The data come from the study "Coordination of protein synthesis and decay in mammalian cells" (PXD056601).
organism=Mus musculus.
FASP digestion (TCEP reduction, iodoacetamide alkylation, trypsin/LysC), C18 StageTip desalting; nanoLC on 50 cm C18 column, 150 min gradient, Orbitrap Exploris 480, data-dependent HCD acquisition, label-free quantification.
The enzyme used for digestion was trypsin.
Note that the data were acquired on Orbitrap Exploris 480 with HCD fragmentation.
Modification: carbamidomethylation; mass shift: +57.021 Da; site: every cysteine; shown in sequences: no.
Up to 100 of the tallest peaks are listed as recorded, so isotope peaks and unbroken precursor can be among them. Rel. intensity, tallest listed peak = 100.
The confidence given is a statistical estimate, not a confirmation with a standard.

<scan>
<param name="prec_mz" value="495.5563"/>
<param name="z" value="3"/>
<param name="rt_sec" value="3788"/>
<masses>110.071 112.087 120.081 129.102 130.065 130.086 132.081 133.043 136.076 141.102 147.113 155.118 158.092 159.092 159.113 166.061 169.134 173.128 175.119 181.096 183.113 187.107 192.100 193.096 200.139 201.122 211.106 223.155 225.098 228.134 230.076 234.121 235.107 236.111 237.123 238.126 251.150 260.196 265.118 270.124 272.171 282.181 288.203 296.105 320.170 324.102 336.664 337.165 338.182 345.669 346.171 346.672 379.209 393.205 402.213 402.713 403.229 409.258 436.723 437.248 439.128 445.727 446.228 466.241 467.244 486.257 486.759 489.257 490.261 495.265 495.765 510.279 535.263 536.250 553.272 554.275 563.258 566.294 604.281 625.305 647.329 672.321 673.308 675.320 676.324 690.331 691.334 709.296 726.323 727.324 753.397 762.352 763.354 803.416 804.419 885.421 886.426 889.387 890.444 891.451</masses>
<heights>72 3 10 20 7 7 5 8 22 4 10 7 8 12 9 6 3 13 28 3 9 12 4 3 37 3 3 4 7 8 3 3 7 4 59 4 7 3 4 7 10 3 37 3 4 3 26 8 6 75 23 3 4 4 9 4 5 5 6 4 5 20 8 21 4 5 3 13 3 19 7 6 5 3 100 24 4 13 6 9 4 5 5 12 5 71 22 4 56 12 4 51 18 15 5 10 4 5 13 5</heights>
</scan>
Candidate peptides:
  EWDDWKDTHPR [90%]
Mods: none | Calculated monoisotopic mass: 1483.6480 Da | Mass error: -0.7 ppm | Explained intensity: 12% | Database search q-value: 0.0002 | Neutral mass: 1483.647 Da | Order taken from the database: E1-W5, T8-H9
What each peak is: y1 (175.12), y2 (272.17), y4 (510.28), y5 (625.31), y6 (753.40), y1-NH3 (158.09), imm H (110.07), imm R-NH3 (112.09), imm W (159.09)
Likely co-fragmented peptide: TYCYDLR [z=2] - b2 (265.12), y2 (288.20), y3 (403.23), y4 (566.29), y5 (726.32), y6 (889.39)